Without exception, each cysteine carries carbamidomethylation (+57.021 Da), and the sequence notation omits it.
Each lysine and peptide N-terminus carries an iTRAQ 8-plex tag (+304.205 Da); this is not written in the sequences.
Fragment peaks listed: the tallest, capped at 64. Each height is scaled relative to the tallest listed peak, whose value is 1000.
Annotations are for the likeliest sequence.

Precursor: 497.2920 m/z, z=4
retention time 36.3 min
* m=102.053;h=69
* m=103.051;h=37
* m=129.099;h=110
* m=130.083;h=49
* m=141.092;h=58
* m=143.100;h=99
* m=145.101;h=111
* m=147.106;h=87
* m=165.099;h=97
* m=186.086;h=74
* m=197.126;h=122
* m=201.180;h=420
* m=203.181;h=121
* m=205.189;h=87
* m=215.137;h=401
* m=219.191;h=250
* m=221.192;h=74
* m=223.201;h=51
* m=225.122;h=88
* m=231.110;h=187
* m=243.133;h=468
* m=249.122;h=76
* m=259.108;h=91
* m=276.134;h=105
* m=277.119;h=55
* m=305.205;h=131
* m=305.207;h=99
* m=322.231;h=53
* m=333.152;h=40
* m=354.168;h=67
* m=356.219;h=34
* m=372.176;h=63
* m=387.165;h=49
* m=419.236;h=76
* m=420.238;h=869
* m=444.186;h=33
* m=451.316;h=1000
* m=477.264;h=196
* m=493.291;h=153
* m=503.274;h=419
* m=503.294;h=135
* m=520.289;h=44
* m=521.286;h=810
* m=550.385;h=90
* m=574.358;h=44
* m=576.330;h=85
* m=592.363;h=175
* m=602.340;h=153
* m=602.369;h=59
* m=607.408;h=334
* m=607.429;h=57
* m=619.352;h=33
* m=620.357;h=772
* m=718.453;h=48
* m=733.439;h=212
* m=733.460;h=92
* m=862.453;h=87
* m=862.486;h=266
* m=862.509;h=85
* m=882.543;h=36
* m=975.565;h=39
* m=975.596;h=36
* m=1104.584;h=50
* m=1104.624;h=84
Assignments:
| m/z | ion |
|---|---|
| 451.32 | y1 +K |
| 550.39 | y2 +V |
| 607.41 | y3 +G |
| 882.54 | y5 +FQ |
| 420.24 | b1 +D |
| 521.29 | b2 +T |
| 620.36 | b3 +V |
| 733.44 | b4 +L |
| 862.49 | b5 +E |
| 975.57 | b6 +L |
| 1104.62 | b7 +E |
| 503.27 | b2-H2O |
| 602.34 | b3-H2O |
| 493.29 | a2 |
| 592.36 | a3 |
| 186.09 | QG internal |
| 215.14 | LE-CO internal |
| 225.12 | LE-H2O internal |
| 243.13 | LE internal |
| 249.12 | EF-CO internal |
| 259.11 | EF-H2O internal |
| 276.13 | FQ internal |
| 277.12 | EF internal |
| 354.17 | ELE-H2O internal |
| 356.22 | LEL internal |
| 372.18 | ELE internal |
Putative IDs:
  DTVLELEFQGVK (confident, 99%)
Explained intensity: 66%
Backbone bonds with an ion: 10 of 11
Neutral mass: 1985.139 Da

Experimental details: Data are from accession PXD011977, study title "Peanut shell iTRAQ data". The sample originates from Arachis hypogaea. Sample details: run type: fraction series; material: shell; extract: high-pH reversed-phase peptide fraction; itraq channels: mixed treatment conditions. Digested with trypsin. MS/MS acquired on TripleTOF 5600.